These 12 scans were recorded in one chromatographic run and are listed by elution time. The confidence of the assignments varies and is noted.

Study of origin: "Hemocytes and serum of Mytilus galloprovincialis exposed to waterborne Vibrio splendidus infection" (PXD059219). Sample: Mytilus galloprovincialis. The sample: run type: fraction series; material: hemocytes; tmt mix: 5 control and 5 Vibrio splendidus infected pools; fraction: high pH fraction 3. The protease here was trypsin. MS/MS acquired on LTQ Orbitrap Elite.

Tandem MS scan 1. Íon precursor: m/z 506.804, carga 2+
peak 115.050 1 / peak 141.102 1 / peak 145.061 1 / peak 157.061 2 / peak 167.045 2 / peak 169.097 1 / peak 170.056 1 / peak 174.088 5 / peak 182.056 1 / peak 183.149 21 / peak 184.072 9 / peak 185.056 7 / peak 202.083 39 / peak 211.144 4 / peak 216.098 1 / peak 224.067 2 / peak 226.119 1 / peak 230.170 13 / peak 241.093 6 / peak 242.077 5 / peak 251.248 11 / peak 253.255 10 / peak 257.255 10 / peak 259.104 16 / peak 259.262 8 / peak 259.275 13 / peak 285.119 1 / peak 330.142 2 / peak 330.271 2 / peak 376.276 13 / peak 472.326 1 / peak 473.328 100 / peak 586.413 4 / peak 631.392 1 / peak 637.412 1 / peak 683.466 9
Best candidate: NSGAPIPK[TMT6plex]
Posterior probability: 99%
Close rivals: none
Measured neutral mass: 1011.593 Da
Order not fixed by the main ion series: N1-S2
What each peak is: 376.276 = y1 | 473.328 = y2 | 586.413 = y3 | 683.466 = y4 | 202.083 = b2 | 259.104 = b3 | 330.142 = b4 | 184.072 = b2-H2O | 185.056 = b2-NH3 | 241.093 = b3-H2O | 242.077 = b3-NH3 | 174.088 = a2 | 141.102 = int AP-CO | 145.061 = int SG | 169.097 = int AP | 183.149 = int PI-CO | 211.144 = int PI | 216.098 = int SGA | 226.119 = int GAP | 230.170 = intact tag

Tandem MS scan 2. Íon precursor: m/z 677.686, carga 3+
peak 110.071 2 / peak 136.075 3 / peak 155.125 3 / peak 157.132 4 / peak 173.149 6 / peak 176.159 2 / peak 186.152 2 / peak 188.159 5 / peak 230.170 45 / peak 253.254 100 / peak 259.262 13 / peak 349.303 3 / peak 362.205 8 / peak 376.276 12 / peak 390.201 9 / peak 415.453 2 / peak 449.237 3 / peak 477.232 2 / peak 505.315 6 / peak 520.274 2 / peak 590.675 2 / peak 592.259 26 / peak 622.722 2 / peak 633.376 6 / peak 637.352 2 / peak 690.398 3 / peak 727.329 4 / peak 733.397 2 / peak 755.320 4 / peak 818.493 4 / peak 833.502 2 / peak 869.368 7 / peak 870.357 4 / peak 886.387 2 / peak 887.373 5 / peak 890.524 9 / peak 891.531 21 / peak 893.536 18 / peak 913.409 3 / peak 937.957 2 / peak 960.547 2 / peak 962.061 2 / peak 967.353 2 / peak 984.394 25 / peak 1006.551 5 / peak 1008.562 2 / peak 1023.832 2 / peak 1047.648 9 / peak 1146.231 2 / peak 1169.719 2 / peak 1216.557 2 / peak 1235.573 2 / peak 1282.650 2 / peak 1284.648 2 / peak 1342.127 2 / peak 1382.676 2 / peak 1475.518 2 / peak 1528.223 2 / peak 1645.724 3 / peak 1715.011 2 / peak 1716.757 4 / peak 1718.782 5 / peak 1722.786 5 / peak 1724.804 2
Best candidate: [TMT6plex]-C[Carbamidomethyl]SDYNN[Deamidated]GK[TMT6plex]QEK[TMT6plex]
Posterior probability: 85%
Close rivals: something unlisted (prob. 15%)
Measured neutral mass: 2030.036 Da
Order not fixed by the main ion series: G7-K8
What each peak is: 376.276 = y1 | 505.315 = y2 | 633.376 = y3 | 1047.648 = y5 | 390.201 = b1 | 477.232 = b2 | 592.259 = b3 | 755.320 = b4 | 869.368 = b5 | 984.394 = b6 | 967.353 = b6-NH3 | 362.205 = a1 | 449.237 = a2 | 727.329 = a4 | 136.075 = imm(Y) | 230.170 = intact tag

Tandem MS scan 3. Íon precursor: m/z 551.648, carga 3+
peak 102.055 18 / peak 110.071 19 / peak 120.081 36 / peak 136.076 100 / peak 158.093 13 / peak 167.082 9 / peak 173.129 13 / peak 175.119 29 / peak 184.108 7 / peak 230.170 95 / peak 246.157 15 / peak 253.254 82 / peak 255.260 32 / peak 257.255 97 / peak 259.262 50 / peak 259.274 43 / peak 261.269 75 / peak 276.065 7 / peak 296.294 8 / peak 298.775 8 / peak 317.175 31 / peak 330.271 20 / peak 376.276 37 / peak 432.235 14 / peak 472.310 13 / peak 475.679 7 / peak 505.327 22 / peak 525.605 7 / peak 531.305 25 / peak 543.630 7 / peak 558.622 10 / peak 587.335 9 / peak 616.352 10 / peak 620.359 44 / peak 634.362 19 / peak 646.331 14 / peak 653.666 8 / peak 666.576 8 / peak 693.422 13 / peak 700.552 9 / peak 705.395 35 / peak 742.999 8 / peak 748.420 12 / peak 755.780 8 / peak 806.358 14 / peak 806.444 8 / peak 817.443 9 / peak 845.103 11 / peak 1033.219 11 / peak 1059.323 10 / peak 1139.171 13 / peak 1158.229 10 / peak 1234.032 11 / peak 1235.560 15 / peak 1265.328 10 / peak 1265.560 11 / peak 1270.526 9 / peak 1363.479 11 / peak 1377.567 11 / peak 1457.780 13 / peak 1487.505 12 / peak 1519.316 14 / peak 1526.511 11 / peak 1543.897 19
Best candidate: K[TMT6plex]FDQSLAEEK[TMT6plex]
Posterior probability: 85%
Close rivals: [TMT6plex]-KFDQSLAEEK[TMT6plex] (prob. 5%)
These differ only in where the modification sits.
Measured neutral mass: 1651.922 Da
Order not fixed by the main ion series: K1-F2, S5-L6
What each peak is for the first candidate: 376.276 = y1 | 634.362 = y3 | 705.395 = y4 | 505.327 = b2 | 620.359 = b3 | 748.420 = b4 | 616.352 = y3-H2O | 817.443 = b5-H2O | 330.271 = a1 | 102.055 = imm(E) | 120.081 = imm(F) | 230.170 = intact tag

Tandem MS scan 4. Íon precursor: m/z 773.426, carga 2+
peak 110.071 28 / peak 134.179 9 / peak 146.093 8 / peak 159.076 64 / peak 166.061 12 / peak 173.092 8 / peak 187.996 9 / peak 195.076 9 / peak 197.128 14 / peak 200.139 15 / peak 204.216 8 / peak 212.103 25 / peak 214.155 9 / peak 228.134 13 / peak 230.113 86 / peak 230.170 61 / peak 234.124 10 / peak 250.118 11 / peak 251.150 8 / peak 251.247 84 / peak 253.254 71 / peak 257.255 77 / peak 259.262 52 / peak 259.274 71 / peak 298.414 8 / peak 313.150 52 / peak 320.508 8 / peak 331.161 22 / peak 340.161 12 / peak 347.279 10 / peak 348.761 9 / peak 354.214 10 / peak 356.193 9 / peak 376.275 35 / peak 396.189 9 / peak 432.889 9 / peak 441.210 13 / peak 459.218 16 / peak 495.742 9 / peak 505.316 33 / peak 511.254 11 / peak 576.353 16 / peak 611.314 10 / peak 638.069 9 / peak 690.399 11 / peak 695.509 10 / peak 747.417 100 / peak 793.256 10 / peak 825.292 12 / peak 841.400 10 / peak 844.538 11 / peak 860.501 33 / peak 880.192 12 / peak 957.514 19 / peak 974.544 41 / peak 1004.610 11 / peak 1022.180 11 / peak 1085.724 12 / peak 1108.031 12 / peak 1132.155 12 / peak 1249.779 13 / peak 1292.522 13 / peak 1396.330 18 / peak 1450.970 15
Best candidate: TGATQINIGNAEK[TMT6plex]
Posterior probability: 99%
Close rivals: none
Measured neutral mass: 1544.837 Da
Order not fixed by the main ion series: T1-G2
What each peak is: 376.275 = y1 | 505.316 = y2 | 576.353 = y3 | 690.399 = y4 | 747.417 = y5 | 860.501 = y6 | 974.544 = y7 | 159.076 = b2 | 230.113 = b3 | 331.161 = b4 | 459.218 = b5 | 957.514 = y7-NH3 | 212.103 = b3-H2O | 313.150 = b4-H2O | 441.210 = b5-H2O | 356.193 = int QIN | 230.170 = intact tag

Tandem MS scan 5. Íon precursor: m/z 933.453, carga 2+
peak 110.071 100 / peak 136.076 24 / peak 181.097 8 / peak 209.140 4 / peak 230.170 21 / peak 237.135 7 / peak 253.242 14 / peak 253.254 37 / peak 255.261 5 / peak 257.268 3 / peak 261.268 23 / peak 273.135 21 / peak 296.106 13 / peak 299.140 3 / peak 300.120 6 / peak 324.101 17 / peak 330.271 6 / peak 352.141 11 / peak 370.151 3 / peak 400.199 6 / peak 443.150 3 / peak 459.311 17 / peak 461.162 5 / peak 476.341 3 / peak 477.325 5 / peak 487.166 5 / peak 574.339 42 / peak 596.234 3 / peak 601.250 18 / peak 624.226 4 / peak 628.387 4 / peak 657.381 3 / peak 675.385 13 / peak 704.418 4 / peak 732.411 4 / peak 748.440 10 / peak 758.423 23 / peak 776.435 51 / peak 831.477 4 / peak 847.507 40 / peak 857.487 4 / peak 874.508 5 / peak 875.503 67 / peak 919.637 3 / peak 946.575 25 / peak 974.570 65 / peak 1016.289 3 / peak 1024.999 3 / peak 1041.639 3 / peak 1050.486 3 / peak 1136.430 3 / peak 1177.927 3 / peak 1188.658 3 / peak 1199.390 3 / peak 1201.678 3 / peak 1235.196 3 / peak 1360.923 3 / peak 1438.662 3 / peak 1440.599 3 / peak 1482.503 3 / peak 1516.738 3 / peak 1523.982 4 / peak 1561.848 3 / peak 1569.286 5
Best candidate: unidentified
Measured neutral mass: 1864.891 Da

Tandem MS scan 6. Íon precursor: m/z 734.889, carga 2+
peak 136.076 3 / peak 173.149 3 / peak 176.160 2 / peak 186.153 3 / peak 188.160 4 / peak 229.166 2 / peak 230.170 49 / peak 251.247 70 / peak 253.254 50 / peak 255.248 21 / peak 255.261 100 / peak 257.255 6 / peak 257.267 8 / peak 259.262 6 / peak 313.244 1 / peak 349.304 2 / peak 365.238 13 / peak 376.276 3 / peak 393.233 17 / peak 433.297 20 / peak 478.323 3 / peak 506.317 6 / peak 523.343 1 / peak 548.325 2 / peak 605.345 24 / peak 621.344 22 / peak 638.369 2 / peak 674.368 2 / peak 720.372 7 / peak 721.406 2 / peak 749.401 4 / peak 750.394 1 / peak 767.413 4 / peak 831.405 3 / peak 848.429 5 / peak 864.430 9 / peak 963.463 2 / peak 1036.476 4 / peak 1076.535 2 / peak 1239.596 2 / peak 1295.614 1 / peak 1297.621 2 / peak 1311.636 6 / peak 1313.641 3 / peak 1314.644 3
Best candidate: [TMT6plex]-YLDQN[Deamidated]GDGK[TMT6plex]
Posterior probability: 99%
Close rivals: none
Measured neutral mass: 1467.763 Da
Order not fixed by the main ion series: none
What each peak is: 376.276 = y1 | 433.297 = y2 | 548.325 = y3 | 605.345 = y4 | 720.372 = y5 | 848.429 = y6 | 963.463 = y7 | 1076.535 = y8 | 393.233 = b1 | 506.317 = b2 | 621.344 = b3 | 749.401 = b4 | 864.430 = b5 | 1036.476 = b7 | 831.405 = y6-NH3 | 365.238 = a1 | 478.323 = a2 | 721.406 = a4 | 136.076 = imm(Y) | 230.170 = intact tag

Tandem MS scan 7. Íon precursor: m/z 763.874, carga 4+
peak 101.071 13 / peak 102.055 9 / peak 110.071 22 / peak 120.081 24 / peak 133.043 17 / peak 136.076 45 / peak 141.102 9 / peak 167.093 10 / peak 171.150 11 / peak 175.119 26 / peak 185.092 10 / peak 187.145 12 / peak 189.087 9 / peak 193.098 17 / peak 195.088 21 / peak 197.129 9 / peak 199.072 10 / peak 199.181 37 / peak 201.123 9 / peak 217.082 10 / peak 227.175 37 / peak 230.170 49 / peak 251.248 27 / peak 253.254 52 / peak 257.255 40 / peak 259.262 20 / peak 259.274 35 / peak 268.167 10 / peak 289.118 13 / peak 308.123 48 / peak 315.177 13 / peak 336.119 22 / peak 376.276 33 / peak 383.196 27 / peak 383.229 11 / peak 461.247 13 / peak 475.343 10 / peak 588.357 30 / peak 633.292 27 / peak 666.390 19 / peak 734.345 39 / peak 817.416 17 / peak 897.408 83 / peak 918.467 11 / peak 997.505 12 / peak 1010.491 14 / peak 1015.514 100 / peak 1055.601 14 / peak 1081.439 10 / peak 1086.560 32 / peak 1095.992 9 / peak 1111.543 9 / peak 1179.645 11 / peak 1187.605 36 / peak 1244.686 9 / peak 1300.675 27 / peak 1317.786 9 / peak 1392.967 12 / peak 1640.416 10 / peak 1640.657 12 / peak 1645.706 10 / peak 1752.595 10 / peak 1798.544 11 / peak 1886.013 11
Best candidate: GHNK[TMT6plex]PITAMALSEDC[Carbamidomethyl]STIYTGDQSAR
Posterior probability: 90%
Close rivals: none
Measured neutral mass: 3051.467 Da
Order not fixed by the main ion series: G1-H2, N3-K4, P5-M9, A10-S16, G21-D22, Q23-A25
What each peak is: 175.119 = y1 | 461.247 = y4 | 633.292 = y6 | 734.345 = y7 | 897.408 = y8 | 1010.491 = y9 | 1111.543 = y10 | 195.088 = b2 | 666.390 = b4 | 1179.645 = b9 | 315.177 = y3-H2O | 167.093 = a2 | 383.229 = int PITA | 101.071 = imm(Q) | 102.055 = imm(E) | 110.071 = imm(H) | 133.043 = imm(C(cam)) | 136.076 = imm(Y) | 230.170 = intact tag

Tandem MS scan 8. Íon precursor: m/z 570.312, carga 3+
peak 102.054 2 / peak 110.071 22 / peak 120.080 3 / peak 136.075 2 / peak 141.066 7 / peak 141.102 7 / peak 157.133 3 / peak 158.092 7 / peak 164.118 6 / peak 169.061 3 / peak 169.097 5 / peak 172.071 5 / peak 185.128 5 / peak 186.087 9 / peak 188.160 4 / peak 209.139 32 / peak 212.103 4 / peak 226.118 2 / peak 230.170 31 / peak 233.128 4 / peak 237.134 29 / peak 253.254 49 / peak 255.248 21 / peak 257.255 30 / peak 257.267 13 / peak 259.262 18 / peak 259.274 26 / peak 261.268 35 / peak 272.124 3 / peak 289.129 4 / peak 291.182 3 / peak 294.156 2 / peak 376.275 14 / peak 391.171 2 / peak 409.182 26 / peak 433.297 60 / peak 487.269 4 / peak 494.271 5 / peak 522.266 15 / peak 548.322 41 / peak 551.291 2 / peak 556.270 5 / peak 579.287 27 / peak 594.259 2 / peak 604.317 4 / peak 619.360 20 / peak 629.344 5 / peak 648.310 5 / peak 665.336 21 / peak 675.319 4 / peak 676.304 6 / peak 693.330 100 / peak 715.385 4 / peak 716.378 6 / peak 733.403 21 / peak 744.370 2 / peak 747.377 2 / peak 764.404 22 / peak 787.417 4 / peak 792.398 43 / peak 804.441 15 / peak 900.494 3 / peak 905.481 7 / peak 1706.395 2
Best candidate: HVGDLGNVLANADGK[TMT6plex]
Posterior probability: 99%
Close rivals: none
Measured neutral mass: 1707.914 Da
Order not fixed by the main ion series: H1-V2
What each peak is: 376.275 = y1 | 433.297 = y2 | 548.322 = y3 | 619.360 = y4 | 733.403 = y5 | 804.441 = y6 | 237.134 = b2 | 294.156 = b3 | 409.182 = b4 | 522.266 = b5 | 579.287 = b6 | 693.330 = b7 | 792.398 = b8 | 905.481 = b9 | 716.378 = y5-NH3 | 787.417 = y6-NH3 | 900.494 = y7-NH3 | 391.171 = b4-H2O | 675.319 = b7-H2O | 676.304 = b7-NH3 | 209.139 = a2 | 494.271 = a5 | 551.291 = a6 | 665.336 = a7 | 764.404 = a8 | 157.133 = int LA-CO | 158.092 = int AN-CO | 172.071 = int GN | 185.128 = int LA | 186.087 = int AN | 272.124 = int VGD | 110.071 = imm(H) | 230.170 = intact tag

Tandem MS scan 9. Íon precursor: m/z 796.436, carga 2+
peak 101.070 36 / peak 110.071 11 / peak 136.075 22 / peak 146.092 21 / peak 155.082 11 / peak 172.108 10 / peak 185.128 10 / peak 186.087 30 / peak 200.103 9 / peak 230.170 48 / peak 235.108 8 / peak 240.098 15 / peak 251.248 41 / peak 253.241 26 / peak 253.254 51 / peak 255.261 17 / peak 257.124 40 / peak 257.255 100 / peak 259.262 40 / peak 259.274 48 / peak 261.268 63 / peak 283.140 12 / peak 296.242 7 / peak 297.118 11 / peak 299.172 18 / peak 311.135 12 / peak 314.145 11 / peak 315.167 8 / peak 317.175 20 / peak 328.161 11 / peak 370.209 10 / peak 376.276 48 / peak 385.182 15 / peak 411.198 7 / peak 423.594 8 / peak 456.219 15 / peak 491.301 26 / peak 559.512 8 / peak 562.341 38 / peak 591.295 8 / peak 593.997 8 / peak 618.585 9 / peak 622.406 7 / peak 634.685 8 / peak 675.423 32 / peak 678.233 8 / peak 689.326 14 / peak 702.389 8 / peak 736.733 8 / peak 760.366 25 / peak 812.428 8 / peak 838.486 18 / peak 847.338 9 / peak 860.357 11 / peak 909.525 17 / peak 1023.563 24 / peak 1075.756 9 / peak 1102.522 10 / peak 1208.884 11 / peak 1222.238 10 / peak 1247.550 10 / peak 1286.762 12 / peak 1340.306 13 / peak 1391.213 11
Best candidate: AGQQALNAYLADK[TMT6plex]
Posterior probability: 99%
Close rivals: none
Measured neutral mass: 1590.857 Da
Order not fixed by the main ion series: A1-Q3
What each peak is: 376.276 = y1 | 491.301 = y2 | 562.341 = y3 | 675.423 = y4 | 838.486 = y5 | 909.525 = y6 | 1023.563 = y7 | 257.124 = b3 | 385.182 = b4 | 456.219 = b5 | 240.098 = b3-NH3 | 101.070 = a2 | 299.172 = int ALN | 314.145 = int GQQ | 328.161 = int QQA | 370.209 = int ALNA | 136.075 = imm(Y) | 230.170 = intact tag

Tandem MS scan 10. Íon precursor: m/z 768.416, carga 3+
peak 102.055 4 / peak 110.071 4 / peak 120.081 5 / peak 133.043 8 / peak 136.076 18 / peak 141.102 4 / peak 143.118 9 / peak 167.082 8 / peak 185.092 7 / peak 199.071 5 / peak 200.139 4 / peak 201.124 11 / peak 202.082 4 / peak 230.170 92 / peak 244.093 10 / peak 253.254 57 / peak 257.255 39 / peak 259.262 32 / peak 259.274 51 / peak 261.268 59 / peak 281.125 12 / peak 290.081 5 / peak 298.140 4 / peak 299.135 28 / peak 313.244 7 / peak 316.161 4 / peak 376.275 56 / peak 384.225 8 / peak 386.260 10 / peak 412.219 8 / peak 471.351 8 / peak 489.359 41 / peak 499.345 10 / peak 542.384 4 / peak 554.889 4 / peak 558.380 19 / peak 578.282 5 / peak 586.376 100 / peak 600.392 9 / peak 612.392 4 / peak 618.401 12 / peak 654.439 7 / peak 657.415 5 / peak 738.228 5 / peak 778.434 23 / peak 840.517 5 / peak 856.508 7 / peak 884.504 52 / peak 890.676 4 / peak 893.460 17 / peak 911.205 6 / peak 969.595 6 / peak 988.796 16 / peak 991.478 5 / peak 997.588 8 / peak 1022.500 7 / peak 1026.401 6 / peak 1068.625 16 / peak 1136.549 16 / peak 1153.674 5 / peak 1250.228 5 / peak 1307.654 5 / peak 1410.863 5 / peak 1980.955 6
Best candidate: DLK[TMT6plex]PSNIAVNEDC[Carbamidomethyl]ELK[TMT6plex]
Posterior probability: 99%
Close rivals: none
Measured neutral mass: 2302.226 Da
Order not fixed by the main ion series: D1-K3, P4-N6
What each peak is: 376.275 = y1 | 489.359 = y2 | 618.401 = y3 | 778.434 = y4 | 893.460 = y5 | 1022.500 = y6 | 1136.549 = y7 | 586.376 = b3 | 884.504 = b6 | 997.588 = b7 | 1068.625 = b8 | 471.351 = y2-H2O | 600.392 = y3-H2O | 201.124 = a2 | 558.380 = a3 | 856.508 = a6 | 969.595 = a7 | 281.125 = int PSN-H2O | 299.135 = int PSN | 412.219 = int PSNI | 102.055 = imm(E) | 133.043 = imm(C(cam)) | 230.170 = intact tag

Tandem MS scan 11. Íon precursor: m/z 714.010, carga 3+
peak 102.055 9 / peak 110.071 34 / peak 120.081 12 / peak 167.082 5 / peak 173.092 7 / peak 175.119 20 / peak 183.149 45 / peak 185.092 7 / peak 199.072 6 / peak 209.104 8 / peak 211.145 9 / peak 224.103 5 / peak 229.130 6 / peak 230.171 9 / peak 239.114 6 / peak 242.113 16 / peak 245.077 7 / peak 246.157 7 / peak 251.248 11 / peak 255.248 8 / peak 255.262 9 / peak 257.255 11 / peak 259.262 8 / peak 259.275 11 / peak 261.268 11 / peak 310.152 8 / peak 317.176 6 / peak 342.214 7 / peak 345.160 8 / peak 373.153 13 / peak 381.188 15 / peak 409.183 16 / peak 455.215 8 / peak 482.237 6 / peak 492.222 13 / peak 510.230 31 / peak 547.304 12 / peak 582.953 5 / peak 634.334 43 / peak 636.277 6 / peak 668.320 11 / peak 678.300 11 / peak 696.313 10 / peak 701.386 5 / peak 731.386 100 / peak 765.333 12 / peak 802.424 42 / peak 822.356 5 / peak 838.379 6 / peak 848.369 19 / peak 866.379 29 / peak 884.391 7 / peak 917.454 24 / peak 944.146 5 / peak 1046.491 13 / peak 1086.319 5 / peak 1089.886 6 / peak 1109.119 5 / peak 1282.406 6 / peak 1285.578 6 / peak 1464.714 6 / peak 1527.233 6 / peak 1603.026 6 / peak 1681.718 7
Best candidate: AEAHTWSTPIEDAPSGMLAR
Posterior probability: 99%
Close rivals: none
Measured neutral mass: 2139.008 Da
Order not fixed by the main ion series: A1-H4, S7-T8, P9-I10, G16-L18
What each peak is: 175.119 = y1 | 246.157 = y2 | 547.304 = y5 | 634.334 = y6 | 731.386 = y7 | 802.424 = y8 | 917.454 = y9 | 1046.491 = y10 | 409.183 = b4 | 510.230 = b5 | 696.313 = b6 | 884.391 = b8 | 229.130 = y2-NH3 | 342.214 = y3-NH3 | 492.222 = b5-H2O | 678.300 = b6-H2O | 765.333 = b7-H2O | 866.379 = b8-H2O | 173.092 = a2 | 381.188 = a4 | 482.237 = a5 | 668.320 = a6 | 167.082 = int PS-H2O | 183.149 = int PI-CO | 185.092 = int PS | 209.104 = int AH | 211.145 = int PI | 224.103 = int PSG-H2O | 239.114 = int HT | 242.113 = int PSG | 245.077 = int ED | 310.152 = int AHT | 373.153 = int PSGM | 455.215 = int PIED | 102.055 = imm(E) | 110.071 = imm(H)

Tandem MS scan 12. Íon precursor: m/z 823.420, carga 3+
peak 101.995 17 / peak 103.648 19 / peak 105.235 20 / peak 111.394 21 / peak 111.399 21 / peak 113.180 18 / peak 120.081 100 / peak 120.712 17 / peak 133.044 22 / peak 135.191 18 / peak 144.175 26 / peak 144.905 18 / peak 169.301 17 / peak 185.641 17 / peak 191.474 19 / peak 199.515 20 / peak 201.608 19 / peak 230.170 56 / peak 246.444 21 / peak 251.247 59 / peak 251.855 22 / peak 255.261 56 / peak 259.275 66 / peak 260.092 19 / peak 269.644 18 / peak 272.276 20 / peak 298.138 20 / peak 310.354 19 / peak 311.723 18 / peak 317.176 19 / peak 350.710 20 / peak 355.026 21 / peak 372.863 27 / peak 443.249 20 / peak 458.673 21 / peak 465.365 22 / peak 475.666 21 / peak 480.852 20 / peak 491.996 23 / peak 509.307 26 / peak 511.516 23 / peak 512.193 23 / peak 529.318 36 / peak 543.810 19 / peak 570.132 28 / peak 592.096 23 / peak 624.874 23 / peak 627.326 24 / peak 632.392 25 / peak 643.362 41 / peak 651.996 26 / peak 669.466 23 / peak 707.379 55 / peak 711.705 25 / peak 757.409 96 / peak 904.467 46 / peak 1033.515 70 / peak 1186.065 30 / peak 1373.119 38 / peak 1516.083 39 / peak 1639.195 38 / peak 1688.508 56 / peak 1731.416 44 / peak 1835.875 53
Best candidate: [TMT6plex]-IADNNFEVIDC[Carbamidomethyl]LQSDEK[TMT6plex]
Posterior probability: 70%
Close rivals: something unlisted (prob. 30%)
Measured neutral mass: 2467.238 Da
What each peak is: 707.379 = y4 | 529.318 = b3 | 643.362 = b4 | 757.409 = b5 | 904.467 = b6 | 1033.515 = b7 | 120.081 = imm(F) | 133.044 = imm(C(cam)) | 230.170 = intact tag